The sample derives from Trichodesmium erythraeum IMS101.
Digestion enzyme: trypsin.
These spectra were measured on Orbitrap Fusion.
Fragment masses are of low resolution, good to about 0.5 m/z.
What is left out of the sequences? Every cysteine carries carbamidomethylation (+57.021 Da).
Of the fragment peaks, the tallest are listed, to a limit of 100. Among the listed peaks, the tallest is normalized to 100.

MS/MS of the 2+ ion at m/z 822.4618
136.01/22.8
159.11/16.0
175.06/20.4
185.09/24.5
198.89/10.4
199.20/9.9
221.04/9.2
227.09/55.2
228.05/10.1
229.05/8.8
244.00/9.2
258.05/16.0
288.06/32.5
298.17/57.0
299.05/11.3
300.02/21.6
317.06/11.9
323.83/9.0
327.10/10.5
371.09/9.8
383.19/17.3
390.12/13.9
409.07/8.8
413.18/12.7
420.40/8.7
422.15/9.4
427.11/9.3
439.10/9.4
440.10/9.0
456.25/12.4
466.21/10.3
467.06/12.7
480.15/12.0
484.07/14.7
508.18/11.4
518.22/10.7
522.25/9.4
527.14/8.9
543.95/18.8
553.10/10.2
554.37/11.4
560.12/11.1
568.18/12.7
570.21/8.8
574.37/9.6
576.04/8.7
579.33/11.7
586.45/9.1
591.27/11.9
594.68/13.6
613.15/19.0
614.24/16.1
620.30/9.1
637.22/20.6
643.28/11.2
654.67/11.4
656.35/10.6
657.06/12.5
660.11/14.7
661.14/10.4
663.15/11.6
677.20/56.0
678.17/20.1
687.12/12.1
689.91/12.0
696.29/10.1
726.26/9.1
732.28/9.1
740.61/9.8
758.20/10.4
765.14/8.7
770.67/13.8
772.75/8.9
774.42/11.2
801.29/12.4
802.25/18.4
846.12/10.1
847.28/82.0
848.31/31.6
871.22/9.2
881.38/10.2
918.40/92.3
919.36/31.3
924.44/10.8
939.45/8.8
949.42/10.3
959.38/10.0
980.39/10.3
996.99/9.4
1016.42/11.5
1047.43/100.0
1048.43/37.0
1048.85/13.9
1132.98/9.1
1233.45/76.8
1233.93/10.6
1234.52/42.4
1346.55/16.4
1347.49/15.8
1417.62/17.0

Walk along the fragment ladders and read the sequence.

The neutral mass calculated from the precursor m/z 822.4618 and charge 2+ is 1642.909 Da.

y series, read from the C-terminus, beginning at water plus a proton (19.018):
y1 175.06: +156.04 = R
y2 288.06: +113.00 = L/I
y 677.20: +389.14 = a gap, left open
y 847.28: +170.08 = tentatively A + V, or G + L/I, order unknown
y 918.40: +71.12 = A
y 1047.43: +129.03 = E
y 1233.45: +186.02 = W
y 1346.55: +113.10 = L/I
y 1417.62: +71.07 = A
From the end of the y ladder to the whole peptide (MH+): 226.30 = tentatively E + P, or L/I + L/I, order unknown

b ladder as read from the N-terminus, with a proton (1.007) as the base:
b2 227.09: +226.08 = tentatively E + P, or L/I + L/I, order unknown
b3 298.17: +71.08 = A
b 726.26: +428.09 = a gap, left open

These steps get as far as (226.08 Da)ALWEA(170.08 Da)(389.14 Da)LR, leaving the gaps open. Mass does not tell L from I, so L stands for either.

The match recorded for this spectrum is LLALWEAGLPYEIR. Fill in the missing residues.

- LL: calculated 226.168, observed 226.08
- GL: calculated 170.106, observed 170.08
- PYE: calculated 389.159, observed 389.14
Peptide mass: 1642.908 Da (calculated).

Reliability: 0.99
Matched peaks:
1047.43,y9
918.40,y8
847.28,y7
1233.45,y10
298.17,b3
677.20,y5
227.09,b2
1048.43,y9 13C
288.06,y2
848.31,y7 13C
919.36,y8 13C
136.01,imm(Y)
175.06,y1
678.17,y5 13C
383.19,a4
1417.62,y12
1346.55,y11
159.11,imm(W)
1347.49,y11 13C
579.33,b5-18
949.42,b9-18
726.26,b6